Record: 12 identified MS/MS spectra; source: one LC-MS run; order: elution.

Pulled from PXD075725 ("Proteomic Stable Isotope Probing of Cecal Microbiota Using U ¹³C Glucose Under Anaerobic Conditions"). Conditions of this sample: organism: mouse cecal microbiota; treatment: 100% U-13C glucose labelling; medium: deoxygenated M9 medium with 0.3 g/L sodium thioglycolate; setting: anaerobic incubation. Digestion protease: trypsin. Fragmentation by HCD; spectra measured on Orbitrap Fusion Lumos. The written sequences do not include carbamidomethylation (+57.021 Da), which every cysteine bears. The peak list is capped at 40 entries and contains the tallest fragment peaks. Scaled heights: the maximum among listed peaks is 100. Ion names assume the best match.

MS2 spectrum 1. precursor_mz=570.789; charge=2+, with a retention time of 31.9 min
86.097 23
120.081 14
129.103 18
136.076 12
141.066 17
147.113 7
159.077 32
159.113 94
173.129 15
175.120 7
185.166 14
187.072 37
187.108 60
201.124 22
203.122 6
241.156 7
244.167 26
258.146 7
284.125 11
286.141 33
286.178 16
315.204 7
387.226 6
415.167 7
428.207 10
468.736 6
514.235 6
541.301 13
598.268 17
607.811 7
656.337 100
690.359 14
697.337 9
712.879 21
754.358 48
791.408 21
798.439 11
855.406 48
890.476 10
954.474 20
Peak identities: 120.081 = immonium F, 141.066 = internal-TG-H2O, 159.077 = internal-TG, 159.113 = a2, 173.129 = internal-VT-CO, 175.120 = y1, 187.108 = b2, 201.124 = internal-VT, 258.146 = internal-VTG, 286.178 = b3, 387.226 = b4, 428.207 = y7^2, 468.736 = y8-H2O^2, 598.268 = y4, 690.359 = y6-CH4SO, 697.337 = y5, 754.358 = y6, 791.408 = y7-CH4SO, 855.406 = y7, 890.476 = y8-CH4SO, 954.474 = y8
First choice: SVVTGVEM[Oxidation]FR
Est. probability: 0.99
Stretches of unproven order: S1-V2, E7-F9
Likely interfering peptide: GEVLPGEMVKEPEAPK, 3+, precursor 570.63. Ions: 147.113 = y1, 187.072 = b2, 244.167 = y2, 286.141 = b3, 315.204 = y3, 541.301 = y5, 798.439 = y7

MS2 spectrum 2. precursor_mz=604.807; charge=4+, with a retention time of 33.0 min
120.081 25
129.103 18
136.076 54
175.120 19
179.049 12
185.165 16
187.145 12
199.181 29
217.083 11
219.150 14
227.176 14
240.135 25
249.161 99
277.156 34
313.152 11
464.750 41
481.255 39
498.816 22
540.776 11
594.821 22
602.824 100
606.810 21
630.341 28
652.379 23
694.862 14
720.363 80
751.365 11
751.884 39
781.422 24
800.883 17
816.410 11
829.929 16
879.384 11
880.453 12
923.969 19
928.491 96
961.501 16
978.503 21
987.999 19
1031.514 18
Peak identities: 175.120 = y1, 240.135 = b3-H2O, 313.152 = internal-PSGA, 464.750 = y8-H2O^2, 594.821 = y10^2, 630.341 = y11^2, 694.862 = y12^2, 720.363 = y21^3, 751.884 = y13^2, 829.929 = y15^2, 880.453 = y16^2, 923.969 = y17^2, 928.491 = y8-H2O, 987.999 = y19^2, 1031.514 = y20^2
First choice: ASVPSGASTGVNEALELRDGDKSR
Est. probability: 0.90
Stretches of unproven order: A1-V3, G6-A7, G10-V11, L15-S23

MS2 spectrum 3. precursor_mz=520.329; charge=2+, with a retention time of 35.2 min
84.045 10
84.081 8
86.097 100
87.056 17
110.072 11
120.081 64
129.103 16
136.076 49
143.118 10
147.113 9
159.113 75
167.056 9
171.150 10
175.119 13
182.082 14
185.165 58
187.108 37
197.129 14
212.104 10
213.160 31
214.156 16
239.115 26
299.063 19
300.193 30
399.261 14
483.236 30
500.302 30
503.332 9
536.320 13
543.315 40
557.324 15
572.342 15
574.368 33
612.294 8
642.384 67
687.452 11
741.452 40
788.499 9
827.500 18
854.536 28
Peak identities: 84.081 = immonium K-NH3, 86.097 = immonium L/I, 87.056 = immonium N, 129.103 = y1-H2O, 147.113 = y1, 185.165 = a2, 213.160 = b2, 572.342 = y5, 827.500 = y8
First choice: IVAALPTINK
Est. probability: 0.90
Stretches of unproven order: I1-V2, A3-L5, P6-N9
Likely interfering peptide: SVIVVGPELK, 2+, precursor 520.82. Ions: 187.108 = b2, 300.193 = b3, 399.261 = b4, 543.315 = y5, 642.384 = y6, 741.452 = y7, 854.536 = y8

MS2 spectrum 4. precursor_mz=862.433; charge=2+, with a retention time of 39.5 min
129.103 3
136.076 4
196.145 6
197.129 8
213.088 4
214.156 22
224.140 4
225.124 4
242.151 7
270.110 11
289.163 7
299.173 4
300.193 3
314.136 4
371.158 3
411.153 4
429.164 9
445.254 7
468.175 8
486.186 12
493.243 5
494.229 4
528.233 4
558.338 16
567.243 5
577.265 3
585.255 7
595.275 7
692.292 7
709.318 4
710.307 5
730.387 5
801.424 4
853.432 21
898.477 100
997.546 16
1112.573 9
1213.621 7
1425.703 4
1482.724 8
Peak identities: 197.129 = internal-VP, 213.088 = internal-PD, 214.156 = a2, 224.140 = b2-H2O, 225.124 = b2-NH3, 242.151 = b2, 270.110 = internal-GPD, 289.163 = y3, 299.173 = b3, 314.136 = internal-PDT, 371.158 = internal-GPDT, 429.164 = internal-PDTD, 445.254 = y5, 493.243 = b5-H2O, 494.229 = b5-NH3, 528.233 = internal-PDTDV, 558.338 = y6, 595.275 = b6-NH3, 709.318 = b7-H2O, 710.307 = b7-NH3, 730.387 = y8, 801.424 = y9, 853.432 = precursor-H2O^2, 898.477 = y10, 997.546 = y11, 1112.573 = y12, 1213.621 = y13, 1425.703 = y15, 1482.724 = y16
First choice: QIGPDTDVPAGDIGVGGR
Est. probability: 0.99
Stretches of unproven order: Q1-I2, P4-D5, G11-D12, G14-V15, G16-R18

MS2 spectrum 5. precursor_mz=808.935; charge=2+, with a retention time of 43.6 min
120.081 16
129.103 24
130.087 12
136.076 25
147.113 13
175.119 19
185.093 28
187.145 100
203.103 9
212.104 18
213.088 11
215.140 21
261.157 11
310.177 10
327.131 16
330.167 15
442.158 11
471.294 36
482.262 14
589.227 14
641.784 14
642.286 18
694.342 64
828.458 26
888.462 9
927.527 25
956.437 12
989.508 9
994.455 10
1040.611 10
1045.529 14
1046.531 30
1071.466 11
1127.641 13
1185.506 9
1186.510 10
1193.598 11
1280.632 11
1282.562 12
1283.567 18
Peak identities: 129.103 = y1-H2O, 130.087 = y1-NH3, 136.076 = immonium Y, 147.113 = y1, 212.104 = b3-H2O, 261.157 = y3, 471.294 = y5, 828.458 = y8, 927.527 = y9, 1040.611 = y10, 1127.641 = y11
First choice: ATGPYSLVTQQPLGGK
Est. probability: 0.90
Stretches of unproven order: A1-Y5, T9-Q11, P12-L13

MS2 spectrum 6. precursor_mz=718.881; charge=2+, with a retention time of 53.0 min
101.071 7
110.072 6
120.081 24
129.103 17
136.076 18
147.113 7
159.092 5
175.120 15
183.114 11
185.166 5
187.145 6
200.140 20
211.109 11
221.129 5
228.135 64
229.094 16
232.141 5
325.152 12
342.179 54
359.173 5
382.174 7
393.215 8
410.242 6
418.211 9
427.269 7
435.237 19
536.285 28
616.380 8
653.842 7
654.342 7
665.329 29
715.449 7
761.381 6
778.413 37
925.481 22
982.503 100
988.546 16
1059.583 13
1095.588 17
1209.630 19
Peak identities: 120.081 = immonium F, 136.076 = immonium Y, 175.120 = y1, 200.140 = a2, 211.109 = b2-NH3, 228.135 = b2, 229.094 = internal-NN, 325.152 = b3-NH3, 342.179 = b3, 418.211 = y3-NH3, 435.237 = y3, 536.285 = y4, 665.329 = y5, 761.381 = y6-NH3, 778.413 = y6, 925.481 = y7, 982.503 = y8, 1095.588 = y9, 1209.630 = y10
First choice: INNLGFIETPYR
Est. probability: 0.99
Stretches of unproven order: I1-N2, P10-Y11

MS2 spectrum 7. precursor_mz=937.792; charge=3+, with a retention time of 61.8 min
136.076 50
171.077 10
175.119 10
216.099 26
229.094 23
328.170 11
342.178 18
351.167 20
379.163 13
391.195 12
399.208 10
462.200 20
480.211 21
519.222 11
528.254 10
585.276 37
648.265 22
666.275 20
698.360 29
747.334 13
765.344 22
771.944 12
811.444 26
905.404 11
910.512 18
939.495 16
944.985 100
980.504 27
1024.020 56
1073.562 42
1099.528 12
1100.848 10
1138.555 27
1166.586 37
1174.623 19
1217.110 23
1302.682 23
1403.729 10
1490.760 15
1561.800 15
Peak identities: 136.076 = immonium Y, 175.119 = y1, 216.099 = b3, 328.170 = internal-PMV, 351.167 = a4, 379.163 = b4, 391.195 = y3, 399.208 = internal-APMV, 462.200 = b5-H2O, 480.211 = b5, 519.222 = b6-H2O, 528.254 = y4, 585.276 = y5, 648.265 = b7-H2O, 666.275 = b7, 698.360 = y6, 747.334 = b8-H2O, 765.344 = b8, 811.444 = y7, 905.404 = b10-H2O, 910.512 = y8, 944.985 = y18^2, 980.504 = y19^2, 1024.020 = y20^2, 1166.586 = y23^2, 1174.623 = y10, 1217.110 = y24^2, 1302.682 = y12, 1403.729 = y13, 1490.760 = y14, 1561.800 = y15
First choice: SGAYTGEVSAPMVASTGATYVILGHSER
Est. probability: 0.99
Stretches of unproven order: S1-A3, G6-E7, P11-V13, G17-A18, T19-Y20, S26-E27

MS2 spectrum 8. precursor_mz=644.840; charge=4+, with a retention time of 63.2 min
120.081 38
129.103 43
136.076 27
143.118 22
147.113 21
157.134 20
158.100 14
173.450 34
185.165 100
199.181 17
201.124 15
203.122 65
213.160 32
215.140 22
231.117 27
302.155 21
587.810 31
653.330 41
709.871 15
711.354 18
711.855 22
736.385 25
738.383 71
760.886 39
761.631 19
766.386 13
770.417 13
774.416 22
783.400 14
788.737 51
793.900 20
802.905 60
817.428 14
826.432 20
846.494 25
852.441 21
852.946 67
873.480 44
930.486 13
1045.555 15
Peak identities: 120.081 = immonium F, 129.103 = y1-H2O, 147.113 = y1, 185.165 = a2, 201.124 = internal-TV, 213.160 = b2, 302.155 = internal-GLM, 587.810 = y11^2, 653.330 = y12^2, 709.871 = y13^2, 736.385 = y7, 738.383 = y14^2, 774.416 = b7, 788.737 = y22^3, 793.900 = y15-H2O^2, 826.432 = y23^3, 873.480 = b8, 930.486 = y18^2
First choice: VLNDKFGVVEGLMTTVHSTTATQK
Est. probability: 0.99
Stretches of unproven order: N3-F6, V9-E10, T14-H17, S18-Q23

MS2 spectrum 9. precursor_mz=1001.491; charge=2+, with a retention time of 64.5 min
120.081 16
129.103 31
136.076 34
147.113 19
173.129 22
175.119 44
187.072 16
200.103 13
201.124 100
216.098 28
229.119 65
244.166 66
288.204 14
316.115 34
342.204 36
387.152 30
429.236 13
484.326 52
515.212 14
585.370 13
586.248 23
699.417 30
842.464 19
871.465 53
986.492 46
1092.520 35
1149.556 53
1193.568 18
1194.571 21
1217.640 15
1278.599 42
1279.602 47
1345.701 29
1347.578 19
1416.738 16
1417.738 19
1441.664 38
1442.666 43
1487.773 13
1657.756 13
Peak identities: 120.081 = immonium F, 129.103 = y1-H2O, 147.113 = y1, 187.072 = b2, 200.103 = internal-AAG, 244.166 = y2, 316.115 = b3, 387.152 = b4, 515.212 = b5, 586.248 = b6, 1217.640 = y11, 1345.701 = y13, 1416.738 = y14, 1417.738 = y14 13C, 1487.773 = y15
First choice: ADEAQAAGADFVGAEELIPK
Est. probability: 0.90
Stretches of unproven order: A1-D2, G8-A9, D10-I18

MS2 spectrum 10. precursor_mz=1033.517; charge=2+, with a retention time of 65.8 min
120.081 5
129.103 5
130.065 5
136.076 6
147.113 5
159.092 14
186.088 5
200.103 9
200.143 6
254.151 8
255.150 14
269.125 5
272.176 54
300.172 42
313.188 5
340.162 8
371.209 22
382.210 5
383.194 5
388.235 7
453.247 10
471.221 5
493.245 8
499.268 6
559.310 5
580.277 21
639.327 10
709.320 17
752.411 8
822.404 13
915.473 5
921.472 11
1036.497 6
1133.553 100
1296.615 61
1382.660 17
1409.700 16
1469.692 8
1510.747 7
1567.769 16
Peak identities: 129.103 = y1-H2O, 136.076 = immonium Y, 147.113 = y1, 159.092 = immonium W, 186.088 = internal-QG, 200.103 = internal-AQ, 272.176 = a2, 300.172 = b2, 313.188 = internal-LAQ, 371.209 = b3, 493.245 = y4, 499.268 = b4, 580.277 = y5, 639.327 = b6-H2O, 709.320 = y6, 752.411 = b7-H2O, 822.404 = y7, 915.473 = b8-H2O, 921.472 = y8, 1036.497 = y9, 1133.553 = y10, 1296.615 = y11, 1409.700 = y12, 1510.747 = y13, 1567.769 = y14
First choice: WLAQGTIYPDVIESCSVK
Est. probability: 0.99
Stretches of unproven order: W1-L2, C15-V17

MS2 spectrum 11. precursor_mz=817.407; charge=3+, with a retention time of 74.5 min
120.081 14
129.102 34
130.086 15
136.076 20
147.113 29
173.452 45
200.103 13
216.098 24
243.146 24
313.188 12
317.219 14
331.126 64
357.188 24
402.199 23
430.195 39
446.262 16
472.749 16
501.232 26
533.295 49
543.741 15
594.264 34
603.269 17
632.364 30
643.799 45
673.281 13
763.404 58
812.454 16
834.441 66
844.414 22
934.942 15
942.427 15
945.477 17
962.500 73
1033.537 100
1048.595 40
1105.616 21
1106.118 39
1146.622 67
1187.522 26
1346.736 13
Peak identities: 129.102 = y1-H2O, 130.086 = y1-NH3, 147.113 = y1, 200.103 = internal-AQ, 216.098 = b2, 313.188 = internal-LAQ, 317.219 = y3, 331.126 = b3, 402.199 = a4, 430.195 = b4, 446.262 = y4, 472.749 = y9-H2O^2, 501.232 = b5, 533.295 = y5, 632.364 = y6, 673.281 = b7, 763.404 = y7, 834.441 = y8, 945.477 = y9-NH3, 962.500 = y9, 1033.537 = y10, 1146.622 = y11, 1187.522 = b13-H2O, 1346.736 = y13
First choice: TNDVAGDGTTTATVLAQAMVSEGIK
Est. probability: 0.99
Stretches of unproven order: T1-N2, G6-D7, G8-A12, T13-V14, G23-I24

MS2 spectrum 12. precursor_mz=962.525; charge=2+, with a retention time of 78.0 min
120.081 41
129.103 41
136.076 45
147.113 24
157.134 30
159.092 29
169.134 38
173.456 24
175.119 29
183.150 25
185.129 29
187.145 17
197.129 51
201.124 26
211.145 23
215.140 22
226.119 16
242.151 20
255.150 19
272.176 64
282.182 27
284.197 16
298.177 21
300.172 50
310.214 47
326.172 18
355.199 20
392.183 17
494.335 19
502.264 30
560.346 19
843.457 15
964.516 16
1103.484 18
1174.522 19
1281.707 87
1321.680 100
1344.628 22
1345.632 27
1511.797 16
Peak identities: 159.092 = immonium W, 175.119 = y1, 272.176 = a2, 300.172 = b2, 502.264 = y4, 843.457 = y7, 1511.797 = y13
First choice: WLLTDPEILLLDEPTR
Est. probability: 0.90
Stretches of unproven order: W1-L2, T4-L9, L10-D12, E13-T15